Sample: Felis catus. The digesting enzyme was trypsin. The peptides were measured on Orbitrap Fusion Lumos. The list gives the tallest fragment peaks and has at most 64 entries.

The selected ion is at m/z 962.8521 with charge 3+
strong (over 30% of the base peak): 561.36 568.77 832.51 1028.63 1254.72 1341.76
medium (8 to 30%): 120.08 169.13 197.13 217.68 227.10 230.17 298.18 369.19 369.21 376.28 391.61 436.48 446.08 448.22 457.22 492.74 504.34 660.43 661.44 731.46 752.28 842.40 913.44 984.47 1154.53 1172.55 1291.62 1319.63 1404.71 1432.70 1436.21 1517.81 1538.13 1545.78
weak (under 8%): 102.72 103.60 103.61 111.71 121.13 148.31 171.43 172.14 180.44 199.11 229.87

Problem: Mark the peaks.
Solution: {"y1 +K(tmt)": 376.28, "y2 +Q": 504.34, "y3 +G": 561.36, "y4 +V": 660.43, "y5 +A": 731.46, "y6 +T": 832.51, "y8 +PV": 1028.63, "y10 +PE": 1254.72, "y11 +S": 1341.76, "b8": 842.40, "b9 +A": 913.44, "b9++": 457.22, "b10 +A": 984.47, "b10++": 492.74, "b12 +ST": 1172.55, "b13 +F": 1319.63, "b14 +I": 1432.70, "b15 +I": 1545.78, "b9-H2O++": 448.22, "b12-H2O": 1154.53, "a13": 1291.62, "a14": 1404.71, "a15": 1517.81, "internal PV-CO": 169.13, "internal PV": 197.13, "internal PE-CO": 199.11, "internal PE": 227.10, "internal ISP": 298.18, "internal PVTA": 369.21, "F immonium": 120.08, "tag ion": 230.17}

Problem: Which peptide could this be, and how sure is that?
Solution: SLRDEGPSAASTFIISPEPVTAVGQK(tmt) (0.99)

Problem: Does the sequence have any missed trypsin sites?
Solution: 1 (after R3).

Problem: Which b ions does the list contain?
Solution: b8, b9, b10, b12, b13, b14 and b15.